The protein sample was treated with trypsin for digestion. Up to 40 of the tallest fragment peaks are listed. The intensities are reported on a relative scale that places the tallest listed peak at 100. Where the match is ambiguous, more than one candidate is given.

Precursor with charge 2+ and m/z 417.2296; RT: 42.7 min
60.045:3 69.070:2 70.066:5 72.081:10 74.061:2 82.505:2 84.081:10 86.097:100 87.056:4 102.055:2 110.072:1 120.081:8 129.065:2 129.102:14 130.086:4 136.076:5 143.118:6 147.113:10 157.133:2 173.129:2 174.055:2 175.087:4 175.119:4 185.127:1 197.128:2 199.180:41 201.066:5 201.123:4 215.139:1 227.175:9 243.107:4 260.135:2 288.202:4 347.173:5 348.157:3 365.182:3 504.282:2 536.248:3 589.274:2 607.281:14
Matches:
  IIAGNW[Dioxidation]K [0.90]
Modifications: dioxidation on W6; Bonds covered: 4 of 6; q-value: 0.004; Precursor neutral mass: 832.445 Da
Ions assigned: 84.081 Imm-K-NH3, 86.097 Imm-L/I, 87.056 Imm-N, 129.065 internal AG, 129.102 y1-H2O, 130.086 y1-NH3, 147.113 y1, 157.133 internal IA-CO, 185.127 internal IA, 199.180 a2, 227.175 b2, 243.107 internal AGN, 347.173 y2-H2O, 348.157 y2-NH3, 365.182 y2, 536.248 y4, 607.281 y5